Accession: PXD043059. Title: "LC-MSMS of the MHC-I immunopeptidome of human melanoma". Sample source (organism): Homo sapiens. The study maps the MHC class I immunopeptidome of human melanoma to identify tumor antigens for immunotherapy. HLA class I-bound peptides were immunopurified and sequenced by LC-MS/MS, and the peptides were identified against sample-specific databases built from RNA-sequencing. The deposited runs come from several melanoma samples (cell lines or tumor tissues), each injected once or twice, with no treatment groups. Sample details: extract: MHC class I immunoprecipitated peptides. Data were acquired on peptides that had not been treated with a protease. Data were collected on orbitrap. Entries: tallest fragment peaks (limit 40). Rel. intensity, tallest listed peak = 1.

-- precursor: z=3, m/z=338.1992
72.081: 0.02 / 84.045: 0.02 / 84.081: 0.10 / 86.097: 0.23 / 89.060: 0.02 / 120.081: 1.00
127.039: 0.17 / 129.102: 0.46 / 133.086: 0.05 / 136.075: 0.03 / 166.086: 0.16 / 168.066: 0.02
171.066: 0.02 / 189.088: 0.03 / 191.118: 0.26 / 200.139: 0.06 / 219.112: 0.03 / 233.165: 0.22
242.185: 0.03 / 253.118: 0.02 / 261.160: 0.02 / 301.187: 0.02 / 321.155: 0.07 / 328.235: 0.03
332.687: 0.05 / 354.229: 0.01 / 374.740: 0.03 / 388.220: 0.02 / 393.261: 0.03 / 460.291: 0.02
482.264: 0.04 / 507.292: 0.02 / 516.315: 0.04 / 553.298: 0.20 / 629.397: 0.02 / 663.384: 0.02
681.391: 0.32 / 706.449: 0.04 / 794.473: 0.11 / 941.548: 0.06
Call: AFLKAKTSF, 0.99
Modified residues: none | Chemical formula: C49H77N11O12 | Calculated mass: 1011.5753 Da | Explained intensity: 75% | Taxon: Homo sapiens | Precursor neutral mass: 1011.576 Da
Matched peaks:
72.081: 0.02 = unknown / 84.045: 0.02 = unknown / 84.081: 0.10 = imm K-NH3 / 86.097: 0.23 = imm L/I / 89.060: 0.02 = unknown / 120.081: 1.00 = imm F
127.039: 0.17 = unknown / 129.102: 0.46 = unknown / 133.086: 0.05 = unknown / 136.075: 0.03 = unknown / 166.086: 0.16 = y1 / 168.066: 0.02 = unknown
171.066: 0.02 = unknown / 189.088: 0.03 = internal TS / 191.118: 0.26 = a2 / 200.139: 0.06 = internal KA / 219.112: 0.03 = b2 / 233.165: 0.22 = internal FL-CO
242.185: 0.03 = internal LK / 253.118: 0.02 = y2 / 261.160: 0.02 = internal FL / 301.187: 0.02 = internal AKT / 321.155: 0.07 = unknown / 328.235: 0.03 = internal KAK
332.687: 0.05 = y6-NH3++ / 354.229: 0.01 = unknown / 374.740: 0.03 = unknown / 388.220: 0.02 = internal AKTS / 393.261: 0.03 = unknown / 460.291: 0.02 = b4
482.264: 0.04 = y4 / 507.292: 0.02 = unknown / 516.315: 0.04 = unknown / 553.298: 0.20 = y5 / 629.397: 0.02 = unknown / 663.384: 0.02 = y6-H2O
681.391: 0.32 = y6 / 706.449: 0.04 = unknown / 794.473: 0.11 = y7 / 941.548: 0.06 = y8